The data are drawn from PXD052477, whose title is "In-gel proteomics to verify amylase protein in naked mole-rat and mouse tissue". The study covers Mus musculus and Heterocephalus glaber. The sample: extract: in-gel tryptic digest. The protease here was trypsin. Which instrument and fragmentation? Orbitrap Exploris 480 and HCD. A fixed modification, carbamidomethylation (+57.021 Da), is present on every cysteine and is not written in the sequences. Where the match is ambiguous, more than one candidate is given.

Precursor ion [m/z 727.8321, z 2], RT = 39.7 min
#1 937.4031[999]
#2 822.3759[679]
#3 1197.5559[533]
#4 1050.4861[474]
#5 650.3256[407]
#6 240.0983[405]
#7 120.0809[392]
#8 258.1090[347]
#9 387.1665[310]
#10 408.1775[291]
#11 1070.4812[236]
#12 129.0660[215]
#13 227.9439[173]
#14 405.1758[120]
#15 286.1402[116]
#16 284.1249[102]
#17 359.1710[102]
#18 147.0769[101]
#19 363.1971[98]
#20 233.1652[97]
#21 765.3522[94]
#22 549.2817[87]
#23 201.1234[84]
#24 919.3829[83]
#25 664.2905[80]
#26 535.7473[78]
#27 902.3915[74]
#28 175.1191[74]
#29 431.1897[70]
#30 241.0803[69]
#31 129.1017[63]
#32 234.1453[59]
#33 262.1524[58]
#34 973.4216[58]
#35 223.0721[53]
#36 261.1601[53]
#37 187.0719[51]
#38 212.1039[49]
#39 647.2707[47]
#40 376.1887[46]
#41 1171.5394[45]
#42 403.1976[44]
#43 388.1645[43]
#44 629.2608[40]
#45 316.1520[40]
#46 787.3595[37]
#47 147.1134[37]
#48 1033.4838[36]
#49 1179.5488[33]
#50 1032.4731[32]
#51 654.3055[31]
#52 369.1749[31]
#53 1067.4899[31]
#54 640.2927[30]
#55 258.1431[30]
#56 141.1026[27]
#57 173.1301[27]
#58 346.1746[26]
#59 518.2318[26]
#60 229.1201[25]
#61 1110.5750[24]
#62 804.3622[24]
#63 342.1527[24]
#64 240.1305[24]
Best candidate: EQFLDGDTWTSR (99%)
Chemical formula: C63H91N17O23
Theoretical neutral mass: 1453.6474 Da
Error: +1.6 ppm
Backbone bonds with an ion: 10 of 11
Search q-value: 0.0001
Source protein: Calreticulin (CALR, A0A0N8ESM3)
Neutral mass: 1453.650 Da
Order not shown by the fragments: E1-Q2
Ions assigned: y8 at 937.40, y7 at 822.38, y10 at 1197.56, y9 at 1050.49, y5 at 650.33, b2-H2O at 240.10, F immonium at 120.08, b2 at 258.11, b3-H2O at 387.17, b3 at 405.18, int(LDG) at 286.14, y3 at 363.20, int(FL-CO) at 233.17, y6 at 765.35, y4 at 549.28, int(LD-CO) at 201.12, y1 at 175.12, b2-NH3 at 241.08, y2 at 262.15, int(FL) at 261.16, int(FLD) at 376.19, y9-H2O isotope at 1033.48, y10-H2O at 1179.55, y9-H2O at 1032.47, y11-H2O++ at 654.31, y3-NH3 at 346.17, int(LD) at 229.12, y7-H2O at 804.36